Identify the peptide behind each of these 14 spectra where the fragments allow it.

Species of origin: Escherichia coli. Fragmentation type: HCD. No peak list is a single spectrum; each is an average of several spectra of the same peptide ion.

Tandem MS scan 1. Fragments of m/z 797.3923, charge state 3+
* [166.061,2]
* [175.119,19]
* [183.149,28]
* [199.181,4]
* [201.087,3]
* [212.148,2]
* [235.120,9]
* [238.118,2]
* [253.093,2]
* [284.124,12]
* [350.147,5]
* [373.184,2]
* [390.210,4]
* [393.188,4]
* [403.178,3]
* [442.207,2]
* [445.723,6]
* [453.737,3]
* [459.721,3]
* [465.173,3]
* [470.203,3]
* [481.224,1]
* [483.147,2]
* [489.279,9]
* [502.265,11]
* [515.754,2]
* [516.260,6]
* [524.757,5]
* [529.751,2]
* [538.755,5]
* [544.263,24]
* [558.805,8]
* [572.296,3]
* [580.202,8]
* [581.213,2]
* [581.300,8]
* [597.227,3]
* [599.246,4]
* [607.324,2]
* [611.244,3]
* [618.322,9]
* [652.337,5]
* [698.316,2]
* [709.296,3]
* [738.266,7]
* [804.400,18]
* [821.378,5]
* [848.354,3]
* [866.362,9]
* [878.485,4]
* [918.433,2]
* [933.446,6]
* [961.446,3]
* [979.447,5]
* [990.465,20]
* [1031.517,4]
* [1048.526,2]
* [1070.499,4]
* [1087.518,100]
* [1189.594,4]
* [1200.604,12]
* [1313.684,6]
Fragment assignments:
175.119 → y1
393.188 → b4
738.266 → b7
866.362 → b8
538.755 → b10 2+
1189.594 → b11
373.184 → y3-H2O
1070.499 → y9-H2O
238.118 → b3-H2O
848.354 → b8-H2O
529.751 → b10-H2O 2+
Rank 1: ASPHDDDKPILLPGEWEVN(deam)TR - strong

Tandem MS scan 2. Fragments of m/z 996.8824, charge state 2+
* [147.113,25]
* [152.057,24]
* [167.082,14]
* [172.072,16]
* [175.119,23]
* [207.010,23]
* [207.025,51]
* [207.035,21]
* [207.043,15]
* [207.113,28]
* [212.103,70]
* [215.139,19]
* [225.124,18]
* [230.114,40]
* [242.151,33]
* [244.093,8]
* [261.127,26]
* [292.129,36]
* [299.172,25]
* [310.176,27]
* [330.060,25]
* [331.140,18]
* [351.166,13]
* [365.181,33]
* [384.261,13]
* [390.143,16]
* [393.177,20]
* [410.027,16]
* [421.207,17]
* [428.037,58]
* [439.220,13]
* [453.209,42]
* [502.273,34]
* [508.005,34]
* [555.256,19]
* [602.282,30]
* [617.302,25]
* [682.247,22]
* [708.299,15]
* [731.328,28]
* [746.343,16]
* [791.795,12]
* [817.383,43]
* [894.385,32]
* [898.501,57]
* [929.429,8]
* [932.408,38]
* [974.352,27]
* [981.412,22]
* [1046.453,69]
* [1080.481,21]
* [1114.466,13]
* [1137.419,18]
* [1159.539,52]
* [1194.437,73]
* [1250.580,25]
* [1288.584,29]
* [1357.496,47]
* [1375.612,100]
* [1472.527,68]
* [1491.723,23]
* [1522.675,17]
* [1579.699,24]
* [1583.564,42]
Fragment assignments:
147.113 → y1
310.176 → y2
439.220 → y3
602.282 → y4
731.328 → y5
974.352 → y6
1137.419 → y7
1194.437 → y8
1357.496 → y9
1472.527 → y10
230.114 → b3
393.177 → b4
421.207 → y3-H2O
1583.564 → y11-NH3
791.795 → y11-H2O 2+
212.103 → b3-H2O
365.181 → a4
Rank 1: ASAYQDYGYY(ph)EYEYK - weak; else ASAYQDYGY(ph)YEYEYK - weak
The fragments leave the site open.

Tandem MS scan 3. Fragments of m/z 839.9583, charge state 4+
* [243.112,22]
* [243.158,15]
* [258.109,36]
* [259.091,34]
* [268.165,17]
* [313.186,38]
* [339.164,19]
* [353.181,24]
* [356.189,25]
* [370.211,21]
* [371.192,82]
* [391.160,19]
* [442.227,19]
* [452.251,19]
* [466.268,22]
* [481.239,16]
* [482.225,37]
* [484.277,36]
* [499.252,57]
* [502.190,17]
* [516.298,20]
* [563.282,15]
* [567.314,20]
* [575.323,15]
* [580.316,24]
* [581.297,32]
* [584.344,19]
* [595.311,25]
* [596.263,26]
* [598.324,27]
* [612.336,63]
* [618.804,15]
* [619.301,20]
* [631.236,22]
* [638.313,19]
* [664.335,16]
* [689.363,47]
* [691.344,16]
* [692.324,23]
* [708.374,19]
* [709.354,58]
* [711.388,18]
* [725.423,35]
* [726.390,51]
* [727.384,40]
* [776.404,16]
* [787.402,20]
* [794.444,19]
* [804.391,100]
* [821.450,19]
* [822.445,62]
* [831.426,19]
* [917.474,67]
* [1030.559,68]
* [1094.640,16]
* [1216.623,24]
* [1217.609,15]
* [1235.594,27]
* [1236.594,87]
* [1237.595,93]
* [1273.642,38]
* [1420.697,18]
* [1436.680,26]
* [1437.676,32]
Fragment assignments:
1094.640 → y10
1030.559 → y29 3+
268.165 → b3
Rank 1: APVAGALLIWDKGGEFKDTGHVAIITQLHGNK - weak

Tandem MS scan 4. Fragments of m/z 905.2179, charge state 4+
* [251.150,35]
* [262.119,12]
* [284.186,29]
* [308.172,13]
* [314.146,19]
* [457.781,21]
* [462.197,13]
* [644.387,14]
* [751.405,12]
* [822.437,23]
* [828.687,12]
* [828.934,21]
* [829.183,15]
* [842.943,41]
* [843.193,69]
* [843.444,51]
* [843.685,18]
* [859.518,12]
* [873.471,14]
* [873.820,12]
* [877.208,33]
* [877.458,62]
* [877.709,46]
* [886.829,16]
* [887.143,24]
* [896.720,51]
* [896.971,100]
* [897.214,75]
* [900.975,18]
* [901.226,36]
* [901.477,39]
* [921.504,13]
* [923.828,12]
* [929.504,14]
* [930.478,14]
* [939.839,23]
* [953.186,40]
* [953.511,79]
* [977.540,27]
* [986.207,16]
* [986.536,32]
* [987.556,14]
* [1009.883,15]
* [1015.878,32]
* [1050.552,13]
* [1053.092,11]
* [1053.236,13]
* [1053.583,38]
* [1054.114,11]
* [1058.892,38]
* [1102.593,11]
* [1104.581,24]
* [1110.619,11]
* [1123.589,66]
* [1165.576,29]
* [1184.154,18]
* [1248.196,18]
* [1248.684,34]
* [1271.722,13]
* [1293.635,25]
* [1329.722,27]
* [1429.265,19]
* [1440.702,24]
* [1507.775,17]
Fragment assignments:
644.387 → y6
859.518 → y8
987.556 → y9
1053.092 → y19 2+
1110.619 → y20 2+
1184.154 → y21 2+
1248.196 → y22 2+
1329.722 → y23 2+
886.829 → y23 3+
929.504 → y24 3+
1429.265 → y25 2+
953.186 → y25 3+
986.207 → y26 3+
1009.883 → y27 3+
462.197 → b4
1507.775 → b27-NH3 2+
900.975 → prec-NH3 4+
901.226 → prec-NH3 4+ isotope
901.477 → prec-NH3 4+ 2nd isotope
953.511 → y25 3+ isotope
986.536 → y26 3+ isotope
1248.684 → y22 2+ isotope
Rank 1: AQN(deam)FEAVAQYQFDFGLRPSLAYLQSKGKNLGR - strong

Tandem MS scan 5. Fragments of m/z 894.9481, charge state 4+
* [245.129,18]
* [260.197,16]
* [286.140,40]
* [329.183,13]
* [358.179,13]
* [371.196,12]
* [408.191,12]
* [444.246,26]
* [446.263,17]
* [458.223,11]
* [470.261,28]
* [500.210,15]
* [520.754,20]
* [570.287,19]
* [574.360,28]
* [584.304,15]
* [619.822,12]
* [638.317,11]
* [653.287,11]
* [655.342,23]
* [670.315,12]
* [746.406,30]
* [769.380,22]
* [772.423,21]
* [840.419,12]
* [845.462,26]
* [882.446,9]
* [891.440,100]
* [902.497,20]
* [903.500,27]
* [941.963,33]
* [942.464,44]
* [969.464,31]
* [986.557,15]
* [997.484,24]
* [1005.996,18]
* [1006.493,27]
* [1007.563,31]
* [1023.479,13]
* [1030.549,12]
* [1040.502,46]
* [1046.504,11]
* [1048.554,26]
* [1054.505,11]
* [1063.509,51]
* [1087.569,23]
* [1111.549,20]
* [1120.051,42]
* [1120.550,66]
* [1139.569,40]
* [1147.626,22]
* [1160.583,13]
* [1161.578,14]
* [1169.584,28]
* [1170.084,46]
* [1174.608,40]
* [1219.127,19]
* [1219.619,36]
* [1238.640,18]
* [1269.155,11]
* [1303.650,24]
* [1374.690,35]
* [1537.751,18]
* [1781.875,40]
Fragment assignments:
260.197 → y2
446.263 → y4
574.360 → y5
746.406 → y7
1030.549 → y10
1087.569 → y11
1174.608 → y12
1303.650 → y13
1374.690 → y14
1537.751 → y15
769.380 → y15 2+
1781.875 → y17
891.440 → y17 2+
941.963 → y18 2+
1006.493 → y19 2+
1120.550 → y21 2+
1170.084 → y22 2+
1219.619 → y23 2+
1269.155 → y24 2+
286.140 → b3
470.261 → b5
584.304 → b6
655.342 → b7
840.419 → b9
969.464 → b10
1040.502 → b11
1139.569 → b12
1238.640 → b13
997.484 → y19-H2O 2+
638.317 → b7-NH3
1023.479 → b11-NH3
245.129 → int. PF
408.191 → int. PFY
942.464 → y18 2+ isotope
Rank 1: AVDAINAGQEAVVVLDQ(deam)TPFYAESGGQVGDKGELK - very strong

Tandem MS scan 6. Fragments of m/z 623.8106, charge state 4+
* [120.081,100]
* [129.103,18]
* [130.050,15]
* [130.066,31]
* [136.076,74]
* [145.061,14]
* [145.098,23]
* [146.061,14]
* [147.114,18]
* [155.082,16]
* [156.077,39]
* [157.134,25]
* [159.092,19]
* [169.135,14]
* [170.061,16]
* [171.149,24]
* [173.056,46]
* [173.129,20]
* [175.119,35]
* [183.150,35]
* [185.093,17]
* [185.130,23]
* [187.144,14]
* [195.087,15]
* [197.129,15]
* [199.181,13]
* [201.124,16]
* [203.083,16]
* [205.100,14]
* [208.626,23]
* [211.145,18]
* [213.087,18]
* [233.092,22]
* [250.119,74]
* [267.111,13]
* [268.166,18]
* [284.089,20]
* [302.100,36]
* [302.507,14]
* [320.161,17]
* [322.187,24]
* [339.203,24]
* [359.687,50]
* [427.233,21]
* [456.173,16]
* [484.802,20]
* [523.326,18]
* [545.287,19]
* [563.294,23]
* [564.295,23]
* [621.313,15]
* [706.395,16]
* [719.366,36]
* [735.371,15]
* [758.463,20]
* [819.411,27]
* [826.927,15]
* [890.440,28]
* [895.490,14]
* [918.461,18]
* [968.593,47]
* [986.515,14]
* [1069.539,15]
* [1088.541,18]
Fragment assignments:
156.077 → y1
427.233 → y4
564.295 → y5
621.313 → y6
359.687 → y7 2+
819.411 → y8
173.056 → b2
302.100 → b3
195.087 → y2-H2O
284.089 → b3-H2O
456.173 → b5-H2O
145.061 → a2
320.161 → int. TAF
563.294 → int. PGHTLG
120.081 → Imm-F
Rank 1: DGETAFVLGHEFSVIATPGHTLGH - strong

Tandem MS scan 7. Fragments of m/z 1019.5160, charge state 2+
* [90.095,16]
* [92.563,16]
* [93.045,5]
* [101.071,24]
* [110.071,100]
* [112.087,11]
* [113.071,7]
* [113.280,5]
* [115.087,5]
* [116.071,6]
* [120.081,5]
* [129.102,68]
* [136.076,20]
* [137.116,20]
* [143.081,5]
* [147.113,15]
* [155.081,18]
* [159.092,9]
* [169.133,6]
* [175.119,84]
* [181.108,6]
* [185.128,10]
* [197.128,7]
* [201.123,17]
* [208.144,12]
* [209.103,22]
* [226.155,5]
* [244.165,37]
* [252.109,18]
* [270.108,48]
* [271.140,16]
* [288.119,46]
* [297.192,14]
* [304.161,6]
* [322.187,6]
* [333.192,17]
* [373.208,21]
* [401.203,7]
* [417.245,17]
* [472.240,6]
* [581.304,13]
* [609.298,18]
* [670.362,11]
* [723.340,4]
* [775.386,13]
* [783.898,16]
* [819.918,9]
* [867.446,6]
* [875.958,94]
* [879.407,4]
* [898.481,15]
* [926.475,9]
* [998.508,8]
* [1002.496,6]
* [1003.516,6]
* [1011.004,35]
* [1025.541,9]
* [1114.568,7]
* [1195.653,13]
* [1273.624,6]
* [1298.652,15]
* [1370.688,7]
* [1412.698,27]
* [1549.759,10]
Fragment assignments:
175.119 → y1
304.161 → y2
417.245 → y3
783.898 → y13 2+
875.958 → y15 2+
288.119 → b3
401.203 → b4
472.240 → b5
609.298 → b6
723.340 → b7
670.362 → y5-NH3
1025.541 → y8-NH3
1195.653 → y10-NH3
1298.652 → y11-NH3
1412.698 → y12-NH3
1549.759 → y13-NH3
775.386 → y13-NH3 2+
867.446 → y15-NH3 2+
155.081 → b2-H2O
270.108 → b3-H2O
373.208 → a4
581.304 → a6
1011.004 → prec-NH3 2+
181.108 → int. AH-CO
185.128 → int. IA
209.103 → int. AH
252.109 → int. HN
322.187 → int. IAH
101.071 → Imm-Q
110.071 → Imm-H
112.087 → Imm-R-NH3
Rank 1: ATDIAHNCGLQQVNRLER - strong

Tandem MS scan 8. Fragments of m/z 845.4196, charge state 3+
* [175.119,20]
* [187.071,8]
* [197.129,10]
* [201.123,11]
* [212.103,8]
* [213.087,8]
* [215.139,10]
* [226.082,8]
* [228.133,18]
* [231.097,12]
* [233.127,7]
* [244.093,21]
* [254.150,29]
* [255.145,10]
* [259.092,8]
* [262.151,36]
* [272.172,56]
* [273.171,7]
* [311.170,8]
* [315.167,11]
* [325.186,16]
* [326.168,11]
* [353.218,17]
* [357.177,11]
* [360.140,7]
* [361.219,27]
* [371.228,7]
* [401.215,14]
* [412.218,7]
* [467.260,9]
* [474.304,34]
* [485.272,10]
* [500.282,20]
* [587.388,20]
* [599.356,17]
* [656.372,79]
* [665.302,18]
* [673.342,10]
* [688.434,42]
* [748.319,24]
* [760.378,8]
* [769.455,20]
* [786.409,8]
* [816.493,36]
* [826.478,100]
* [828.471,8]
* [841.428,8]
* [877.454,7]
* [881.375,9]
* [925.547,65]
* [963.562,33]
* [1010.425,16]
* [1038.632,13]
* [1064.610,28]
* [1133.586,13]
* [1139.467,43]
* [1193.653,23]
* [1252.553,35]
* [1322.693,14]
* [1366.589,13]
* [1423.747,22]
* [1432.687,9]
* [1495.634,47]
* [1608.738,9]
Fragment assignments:
175.119 → y1
272.172 → y2
401.215 → y3
500.282 → y4
599.356 → y5
656.372 → y6
769.455 → y7
826.478 → y8
925.547 → y9
1038.632 → y10
665.302 → b6
881.375 → b8
1010.425 → b9
1139.467 → b10
1252.553 → b11
255.145 → y2-NH3
201.123 → int. IS
228.133 → int. GLG
231.097 → int. EE-CO
259.092 → int. EE
326.168 → int. VEP
273.171 → y2 isotope
Rank 1: C(pyrocam)LHTGISEEELN(deam)EIVGLGVVEPR - very strong

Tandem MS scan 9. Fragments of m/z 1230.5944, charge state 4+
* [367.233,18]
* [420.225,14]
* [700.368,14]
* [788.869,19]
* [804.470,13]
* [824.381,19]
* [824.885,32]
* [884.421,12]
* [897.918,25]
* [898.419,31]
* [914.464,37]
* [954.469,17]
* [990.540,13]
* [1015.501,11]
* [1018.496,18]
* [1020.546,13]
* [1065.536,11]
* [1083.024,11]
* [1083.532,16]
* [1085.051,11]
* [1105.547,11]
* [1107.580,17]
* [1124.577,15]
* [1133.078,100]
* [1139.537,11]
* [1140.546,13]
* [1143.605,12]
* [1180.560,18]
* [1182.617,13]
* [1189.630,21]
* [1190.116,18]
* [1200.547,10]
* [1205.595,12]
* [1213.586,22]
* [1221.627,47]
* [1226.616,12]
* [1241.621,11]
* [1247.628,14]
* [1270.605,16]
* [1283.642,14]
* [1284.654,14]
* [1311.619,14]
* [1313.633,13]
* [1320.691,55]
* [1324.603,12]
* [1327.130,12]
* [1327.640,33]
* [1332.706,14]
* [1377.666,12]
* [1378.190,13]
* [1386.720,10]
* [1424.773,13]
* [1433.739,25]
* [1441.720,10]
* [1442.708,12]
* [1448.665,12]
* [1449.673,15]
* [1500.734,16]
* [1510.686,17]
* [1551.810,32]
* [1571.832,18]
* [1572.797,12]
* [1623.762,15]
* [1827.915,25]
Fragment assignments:
804.470 → y7
1020.546 → y9
1107.580 → y10
1221.627 → y11
1320.691 → y12
1827.915 → y16
914.464 → y16 2+
1133.078 → y21 2+
1189.630 → y22 2+
1378.190 → y25 2+
1442.708 → y26 2+
367.233 → b4
700.368 → b7
1065.536 → b10
1180.560 → b11
1311.619 → b12
1448.665 → b13
788.869 → b14 2+
824.381 → b15 2+
897.918 → b16 2+
954.469 → b17 2+
1018.496 → b18 2+
1083.024 → b19 2+
1140.546 → b20 2+
1200.547 → b32 3+
1124.577 → y21-NH3 2+
824.885 → b15 2+ isotope
898.419 → b16 2+ isotope
1083.532 → b19 2+ isotope
1190.116 → y22 2+ isotope
1449.673 → b13 isotope
Rank 1: APVVAFDHLDDMHQAFLQQ(deam)N(deam)FDLPPGSVPC(cam)HIVNSSEAFVQLAR - strong

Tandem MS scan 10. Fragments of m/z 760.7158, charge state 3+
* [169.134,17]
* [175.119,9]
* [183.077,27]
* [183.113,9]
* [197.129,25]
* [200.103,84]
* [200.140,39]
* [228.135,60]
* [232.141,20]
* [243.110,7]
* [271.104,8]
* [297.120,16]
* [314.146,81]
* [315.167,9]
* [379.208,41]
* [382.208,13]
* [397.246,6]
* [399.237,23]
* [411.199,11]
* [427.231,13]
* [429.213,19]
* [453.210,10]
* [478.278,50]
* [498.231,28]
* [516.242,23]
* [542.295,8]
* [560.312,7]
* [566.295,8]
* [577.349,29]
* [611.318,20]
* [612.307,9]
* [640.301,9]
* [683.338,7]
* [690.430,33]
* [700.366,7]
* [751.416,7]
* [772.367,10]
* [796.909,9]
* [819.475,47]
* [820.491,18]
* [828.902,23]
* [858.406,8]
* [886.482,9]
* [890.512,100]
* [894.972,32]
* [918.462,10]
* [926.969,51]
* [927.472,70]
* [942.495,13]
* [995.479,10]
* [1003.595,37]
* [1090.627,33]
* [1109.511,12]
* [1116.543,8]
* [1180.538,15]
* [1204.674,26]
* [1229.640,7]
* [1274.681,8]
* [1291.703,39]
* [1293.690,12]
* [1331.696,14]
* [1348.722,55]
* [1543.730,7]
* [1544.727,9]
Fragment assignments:
640.301 → y6
858.406 → y8
995.479 → y9
498.231 → y9 2+
1109.511 → y10
1180.538 → y11
1543.730 → y14
772.367 → y14 2+
828.902 → y15 2+
926.969 → y17 2+
200.103 → b2
1116.543 → y11-CH4SO
1229.640 → y12-CH4SO
796.909 → y15-CH4SO 2+
894.972 → y17-CH4SO 2+
918.462 → y17-NH3 2+
183.077 → b2-NH3
297.120 → b3-H2O
397.246 → int. PVLS
560.312 → int. PVLSY
927.472 → y17 2+ isotope
1544.727 → y14 isotope
Rank 1: AQN(deam)IPVLSYLANHFASM(ox)TGTK - strong; else AQNIPVLSYLAN(deam)HFASM(ox)TGTK - very weak
The fragments leave the site open.

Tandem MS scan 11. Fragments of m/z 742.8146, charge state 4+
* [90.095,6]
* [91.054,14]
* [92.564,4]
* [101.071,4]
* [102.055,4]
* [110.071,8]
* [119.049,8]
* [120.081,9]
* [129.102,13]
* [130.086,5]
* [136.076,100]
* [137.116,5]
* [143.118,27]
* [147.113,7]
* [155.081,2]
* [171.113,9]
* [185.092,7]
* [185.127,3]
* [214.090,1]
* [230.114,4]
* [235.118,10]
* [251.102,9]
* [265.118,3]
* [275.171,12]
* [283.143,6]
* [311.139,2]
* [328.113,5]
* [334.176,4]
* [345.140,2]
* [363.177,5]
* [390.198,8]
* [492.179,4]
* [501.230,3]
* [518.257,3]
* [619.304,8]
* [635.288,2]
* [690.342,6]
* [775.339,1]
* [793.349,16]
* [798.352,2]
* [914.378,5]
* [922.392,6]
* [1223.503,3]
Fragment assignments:
147.113 → y1
275.171 → y3
390.198 → y4
518.257 → y5
619.304 → y6
690.342 → y7
793.349 → y8
922.392 → y9
171.113 → b2
334.176 → b3
129.102 → y1-H2O
130.086 → y1-NH3
775.339 → y8-H2O
143.118 → a2
230.114 → int. TQ
235.118 → int. PH
283.143 → int. YF-CO
311.139 → int. YF
328.113 → int. DPD
345.140 → int. TQD
363.177 → int. PHQ
635.288 → int. PHQASN
101.071 → Imm-Q
102.055 → Imm-E
110.071 → Imm-H
120.081 → Imm-F
136.076 → Imm-Y
Rank 1: AVYFPHQASNYDPDYDYECATQDGAK - strong

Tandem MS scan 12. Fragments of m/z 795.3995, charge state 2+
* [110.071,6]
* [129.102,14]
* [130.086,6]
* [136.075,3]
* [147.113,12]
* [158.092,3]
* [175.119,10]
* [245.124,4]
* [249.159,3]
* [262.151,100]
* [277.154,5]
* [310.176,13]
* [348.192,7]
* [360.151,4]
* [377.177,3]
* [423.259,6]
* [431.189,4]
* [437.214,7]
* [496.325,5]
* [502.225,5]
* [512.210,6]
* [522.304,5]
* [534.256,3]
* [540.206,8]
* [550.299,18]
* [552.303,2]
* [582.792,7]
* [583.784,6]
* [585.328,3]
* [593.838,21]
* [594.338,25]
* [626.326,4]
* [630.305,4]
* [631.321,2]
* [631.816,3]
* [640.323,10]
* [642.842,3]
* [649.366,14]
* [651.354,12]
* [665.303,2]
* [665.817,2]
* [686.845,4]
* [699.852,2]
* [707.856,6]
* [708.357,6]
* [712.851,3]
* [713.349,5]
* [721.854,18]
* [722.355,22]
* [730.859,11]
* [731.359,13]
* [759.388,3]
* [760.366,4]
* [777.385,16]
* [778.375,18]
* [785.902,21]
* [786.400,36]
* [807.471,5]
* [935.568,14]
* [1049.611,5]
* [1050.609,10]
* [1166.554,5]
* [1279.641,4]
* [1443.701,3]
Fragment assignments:
147.113 → y1
310.176 → y2
423.259 → y3
552.303 → y4
807.471 → y6
935.568 → y7
1050.609 → y8
594.338 → y9 2+
540.206 → b5
1443.701 → b12
722.355 → b12 2+
129.102 → y1-H2O
130.086 → y1-NH3
585.328 → y9-H2O 2+
642.842 → y10-H2O 2+
631.816 → b11-H2O 2+
713.349 → b12-H2O 2+
512.210 → a5
786.400 → prec-H2O 2+
110.071 → Imm-H
136.075 → Imm-Y
Rank 1: ATDDHN(deam)KRVELYK - very strong

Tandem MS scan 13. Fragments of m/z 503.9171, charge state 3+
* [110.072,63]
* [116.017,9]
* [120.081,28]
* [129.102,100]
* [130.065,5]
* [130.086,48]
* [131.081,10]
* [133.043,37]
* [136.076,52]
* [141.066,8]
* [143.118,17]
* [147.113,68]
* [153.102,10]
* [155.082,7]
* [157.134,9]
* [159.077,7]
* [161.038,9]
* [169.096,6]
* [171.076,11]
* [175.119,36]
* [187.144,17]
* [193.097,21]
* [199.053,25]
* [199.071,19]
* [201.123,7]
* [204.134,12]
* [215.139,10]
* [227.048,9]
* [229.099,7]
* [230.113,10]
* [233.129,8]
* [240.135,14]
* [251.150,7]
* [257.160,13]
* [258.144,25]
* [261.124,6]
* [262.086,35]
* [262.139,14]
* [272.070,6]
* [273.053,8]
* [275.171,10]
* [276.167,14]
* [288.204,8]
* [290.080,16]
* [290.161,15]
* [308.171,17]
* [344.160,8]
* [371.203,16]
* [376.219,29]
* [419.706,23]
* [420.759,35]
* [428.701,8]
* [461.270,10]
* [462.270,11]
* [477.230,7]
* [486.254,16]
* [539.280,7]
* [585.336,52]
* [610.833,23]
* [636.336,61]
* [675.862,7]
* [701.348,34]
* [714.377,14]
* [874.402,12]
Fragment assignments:
147.113 → y1
275.171 → y2
376.219 → y3
539.280 → y4
636.336 → y5
610.833 → y10 2+
290.080 → b2
874.402 → b7
129.102 → y1-H2O
130.086 → y1-NH3
257.160 → y2-H2O
258.144 → y2-NH3
272.070 → b2-H2O
428.701 → b7-H2O 2+
477.230 → b8-H2O 2+
133.043 → a1
262.086 → a2
371.203 → int. RVD
136.076 → Imm-Y
Rank 1: C(cam)ETIRVDPYTQK - very strong

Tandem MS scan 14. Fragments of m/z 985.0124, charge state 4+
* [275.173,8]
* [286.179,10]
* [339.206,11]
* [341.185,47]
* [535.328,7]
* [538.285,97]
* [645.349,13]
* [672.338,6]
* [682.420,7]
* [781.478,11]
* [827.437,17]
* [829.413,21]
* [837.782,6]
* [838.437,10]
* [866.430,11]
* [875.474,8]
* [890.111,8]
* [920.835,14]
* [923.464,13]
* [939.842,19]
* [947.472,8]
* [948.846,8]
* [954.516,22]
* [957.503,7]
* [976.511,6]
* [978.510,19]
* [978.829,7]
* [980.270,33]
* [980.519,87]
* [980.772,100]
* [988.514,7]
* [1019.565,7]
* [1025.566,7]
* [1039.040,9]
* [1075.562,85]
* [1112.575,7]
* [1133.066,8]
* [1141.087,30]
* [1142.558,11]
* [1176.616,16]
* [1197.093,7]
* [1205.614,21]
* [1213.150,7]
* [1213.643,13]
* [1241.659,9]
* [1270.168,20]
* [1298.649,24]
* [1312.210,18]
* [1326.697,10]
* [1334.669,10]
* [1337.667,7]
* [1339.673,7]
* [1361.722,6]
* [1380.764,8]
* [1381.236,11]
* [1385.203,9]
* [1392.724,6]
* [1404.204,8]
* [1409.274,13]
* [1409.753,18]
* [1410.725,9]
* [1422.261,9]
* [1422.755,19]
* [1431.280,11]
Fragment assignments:
978.510 → y9
1075.562 → y10
538.285 → y10 2+
1176.616 → y11
1213.150 → y22 2+
1241.659 → y23 2+
1270.168 → y24 2+
1326.697 → y25 2+
837.782 → b23 3+
875.474 → b24 3+
1381.236 → b25 2+
1422.755 → b26-H2O 2+
980.519 → prec-H2O 4+
980.772 → prec-NH3 4+
339.206 → int. GPLA
341.185 → int. DKP
1213.643 → y22 2+ isotope
Rank 1: DESIR(cit)LDKPVMLGGPLAEDRGFILHTPPSNFASSIR - weak; else DESIRLDKPVMLGGPLAEDRGFILHTPPSN(deam)FASSIR - very weak; else DESIRLDKPVMLGGPLAEDR(cit)GFILHTPPSNFASSIR - very weak
The fragments leave the site open.